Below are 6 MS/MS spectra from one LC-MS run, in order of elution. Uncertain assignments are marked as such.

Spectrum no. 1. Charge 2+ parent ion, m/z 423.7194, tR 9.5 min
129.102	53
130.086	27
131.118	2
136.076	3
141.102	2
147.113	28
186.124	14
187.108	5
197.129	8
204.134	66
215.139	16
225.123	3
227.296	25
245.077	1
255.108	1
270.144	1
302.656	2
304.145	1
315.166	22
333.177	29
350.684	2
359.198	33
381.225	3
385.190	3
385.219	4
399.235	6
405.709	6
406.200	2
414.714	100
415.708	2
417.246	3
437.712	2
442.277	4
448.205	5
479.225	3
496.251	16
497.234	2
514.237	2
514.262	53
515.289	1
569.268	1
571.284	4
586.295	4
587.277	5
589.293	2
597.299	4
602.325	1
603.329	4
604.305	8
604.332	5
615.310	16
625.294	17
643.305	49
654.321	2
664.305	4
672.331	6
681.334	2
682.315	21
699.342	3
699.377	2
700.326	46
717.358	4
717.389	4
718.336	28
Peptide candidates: {"ELRDEGK": 0.99}
Precursor mass error: -0.1 ppm; Intensity explained: 83%; Bonds covered: 6 of 6
Assignments: 129.102 [y1-H2O], 130.086 [y1-NH3], 147.113 [y1], 186.124 [y2-H2O], 187.108 [y2-NH3], 204.134 [y2], 215.139 [a2], 225.123 [b2-H2O], 245.077 [int. DE], 302.656 [y5++], 315.166 [y3-H2O], 333.177 [y3], 350.684 [y6-NH3++], 359.198 [y6++], 381.225 [b3-H2O], 385.219 [int. LRD], 399.235 [b3], 414.714 [precursor-H2O++], 448.205 [y4], 496.251 [b4-H2O], 497.234 [b4-NH3], 514.262 [b4], 586.295 [y5-H2O], 587.277 [y5-NH3], 604.305 [y5], 615.310 [a5], 625.294 [b5-H2O], 643.305 [b5], 672.331 [a6], 682.315 [b6-H2O], 699.377 [y6-H2O], 700.326 [b6], 717.389 [y6]

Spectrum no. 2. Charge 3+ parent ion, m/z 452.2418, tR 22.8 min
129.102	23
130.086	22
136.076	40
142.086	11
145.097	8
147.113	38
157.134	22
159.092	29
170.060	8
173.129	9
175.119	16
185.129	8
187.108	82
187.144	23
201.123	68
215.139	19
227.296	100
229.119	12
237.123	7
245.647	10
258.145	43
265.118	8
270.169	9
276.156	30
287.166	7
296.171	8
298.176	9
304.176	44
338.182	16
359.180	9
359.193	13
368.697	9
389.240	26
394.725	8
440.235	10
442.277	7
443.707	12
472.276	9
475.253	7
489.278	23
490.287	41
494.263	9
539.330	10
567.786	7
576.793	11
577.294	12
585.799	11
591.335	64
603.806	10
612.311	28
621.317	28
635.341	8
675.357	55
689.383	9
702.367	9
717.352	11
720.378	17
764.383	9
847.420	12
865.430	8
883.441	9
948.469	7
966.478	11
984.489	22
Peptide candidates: {"LAK(cm)TYETTLEK": 0.75, "something unlisted": 0.25}
Assignments: 129.102 [y1-H2O], 130.086 [y1-NH3], 136.076 [Imm-Y], 147.113 [y1], 157.134 [a2], 185.129 [b2], 187.144 [int. TL-CO], 215.139 [int. TL], 237.123 [int. TY-CO], 245.647 [y4++], 258.145 [y2-H2O], 265.118 [int. TY], 276.156 [y2], 287.166 [y5-H2O++], 296.171 [y5++], 359.193 [int. AK(cm)T], 389.240 [y3], 472.276 [b4], 490.287 [y4], 576.793 [y9-H2O++], 577.294 [y9-H2O++ M+1], 585.799 [y9++], 591.335 [y5], 612.311 [y10-H2O++], 621.317 [y10++], 635.341 [b5], 702.367 [y6-H2O], 720.378 [y6], 764.383 [b6], 847.420 [b7-H2O], 865.430 [b7], 883.441 [y7], 948.469 [b8-H2O], 966.478 [b8], 984.489 [y8]

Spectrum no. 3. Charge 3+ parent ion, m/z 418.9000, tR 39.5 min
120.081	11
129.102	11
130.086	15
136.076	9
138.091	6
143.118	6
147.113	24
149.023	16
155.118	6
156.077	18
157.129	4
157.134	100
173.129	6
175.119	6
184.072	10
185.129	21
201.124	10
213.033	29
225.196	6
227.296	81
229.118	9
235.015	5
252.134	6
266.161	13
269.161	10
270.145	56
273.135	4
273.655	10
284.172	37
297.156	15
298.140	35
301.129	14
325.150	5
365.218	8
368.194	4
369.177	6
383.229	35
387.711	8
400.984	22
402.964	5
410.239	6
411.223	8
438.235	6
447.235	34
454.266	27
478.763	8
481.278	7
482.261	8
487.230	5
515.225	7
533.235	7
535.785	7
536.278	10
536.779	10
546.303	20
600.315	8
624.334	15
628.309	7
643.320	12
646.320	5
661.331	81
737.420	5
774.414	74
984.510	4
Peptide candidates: {"ALNS(-h2o)IIDVYHK": 0.80, "something unlisted": 0.20}
Assignments: 129.102 [y1-H2O], 130.086 [y1-NH3], 136.076 [Imm-Y], 147.113 [y1], 156.077 [int. NS(-h2o)-CO], 157.134 [a2], 184.072 [int. NS(-h2o)], 185.129 [b2], 201.124 [int. ID-CO], 229.118 [int. ID], 266.161 [y2-H2O], 273.135 [int. YH-CO], 273.655 [y4++], 284.172 [y2], 297.156 [int. LNS(-h2o)], 301.129 [int. YH], 368.194 [b4], 387.711 [y6++], 410.239 [int. LNS(-h2o)I], 411.223 [int. S(-h2o)IID], 447.235 [y3], 478.763 [y8++], 481.278 [b5], 515.225 [int. DVYH], 535.785 [y9++], 546.303 [y4], 643.320 [y5-H2O], 661.331 [y5], 774.414 [y6]

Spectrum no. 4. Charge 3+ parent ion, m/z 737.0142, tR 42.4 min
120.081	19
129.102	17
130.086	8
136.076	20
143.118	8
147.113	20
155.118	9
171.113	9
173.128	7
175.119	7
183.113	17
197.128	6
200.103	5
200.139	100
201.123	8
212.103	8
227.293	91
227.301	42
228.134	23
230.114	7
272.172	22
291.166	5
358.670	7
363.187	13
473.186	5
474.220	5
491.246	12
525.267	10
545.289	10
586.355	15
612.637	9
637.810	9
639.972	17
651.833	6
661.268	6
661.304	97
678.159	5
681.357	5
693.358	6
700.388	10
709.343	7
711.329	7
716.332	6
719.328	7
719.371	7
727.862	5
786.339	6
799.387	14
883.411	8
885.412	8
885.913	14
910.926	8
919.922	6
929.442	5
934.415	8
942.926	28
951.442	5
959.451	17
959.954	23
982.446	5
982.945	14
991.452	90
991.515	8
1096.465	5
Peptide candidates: {"NLPN(deam)GDFRYTTTM(ox)GVNTYK": 0.40, "something unlisted": 0.60}
Assignments: 120.081 [Imm-F], 129.102 [y1-H2O], 130.086 [y1-NH3], 136.076 [Imm-Y], 147.113 [y1], 200.139 [a2], 228.134 [b2], 525.267 [y4], 661.304 [y17+++], 681.357 [y6], 799.387 [y13++], 885.412 [y15++], 885.913 [y15++ M+1], 910.926 [y16-CH4SO++], 929.442 [y8], 934.415 [y16-NH3++], 942.926 [y16++], 959.451 [y17-CH4SO++], 959.954 [y17-CH4SO++ M+1], 982.446 [y17-H2O++], 982.945 [y17-NH3++], 991.452 [y17++]

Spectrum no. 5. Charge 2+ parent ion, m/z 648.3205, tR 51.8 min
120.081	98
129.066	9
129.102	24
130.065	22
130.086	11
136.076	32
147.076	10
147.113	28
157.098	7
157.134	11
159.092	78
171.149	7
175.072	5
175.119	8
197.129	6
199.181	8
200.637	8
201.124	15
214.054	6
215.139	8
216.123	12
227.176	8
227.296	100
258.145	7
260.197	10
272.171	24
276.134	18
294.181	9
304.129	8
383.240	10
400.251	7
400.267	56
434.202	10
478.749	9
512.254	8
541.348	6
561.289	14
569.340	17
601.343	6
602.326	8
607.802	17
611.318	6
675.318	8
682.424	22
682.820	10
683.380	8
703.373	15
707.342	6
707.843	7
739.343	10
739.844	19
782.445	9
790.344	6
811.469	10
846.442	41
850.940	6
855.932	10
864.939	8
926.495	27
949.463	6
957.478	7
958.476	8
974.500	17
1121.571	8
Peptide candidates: {"SSFQYM(ox)YLLK": 0.99}
Precursor mass error: -0.2 ppm; Intensity explained: 33%; Bonds covered: 6 of 9
Assignments: 120.081 [Imm-F], 129.102 [y1-H2O], 130.086 [y1-NH3], 136.076 [Imm-Y], 147.076 [a2], 147.113 [y1], 175.072 [b2], 260.197 [y2], 304.129 [b3-H2O], 561.289 [y8++], 683.380 [y5], 782.445 [y6-CH4SO], 846.442 [y6], 957.478 [y7-NH3], 958.476 [y7-NH3 M+1], 974.500 [y7], 1121.571 [y8]

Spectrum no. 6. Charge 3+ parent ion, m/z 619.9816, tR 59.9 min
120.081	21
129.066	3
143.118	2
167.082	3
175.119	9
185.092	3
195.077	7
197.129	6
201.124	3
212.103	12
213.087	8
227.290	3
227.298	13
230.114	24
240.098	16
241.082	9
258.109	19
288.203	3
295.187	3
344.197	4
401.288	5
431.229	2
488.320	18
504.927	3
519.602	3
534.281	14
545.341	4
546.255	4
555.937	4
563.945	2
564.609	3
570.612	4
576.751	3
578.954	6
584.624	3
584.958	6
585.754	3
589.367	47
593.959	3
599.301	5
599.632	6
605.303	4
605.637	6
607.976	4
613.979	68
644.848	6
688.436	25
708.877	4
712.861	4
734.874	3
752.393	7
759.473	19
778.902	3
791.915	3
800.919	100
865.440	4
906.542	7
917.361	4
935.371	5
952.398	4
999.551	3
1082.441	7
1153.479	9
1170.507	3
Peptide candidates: no confident match

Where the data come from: Sample: Homo sapiens. Carotid endarterectomy specimens from symptomatic and asymptomatic patients were dissected into the maximally diseased plaque zone and adjacent marginal zones. Extracellular vesicles were isolated from each region and profiled by label-free proteomics alongside a subset of intact tissues. The aim is to see how the plaque vesicle proteome differs by symptom status and tissue region. Protein digestion was performed with trypsin. The instrument was Orbitrap Exploris 480, and the fragmentation method was HCD.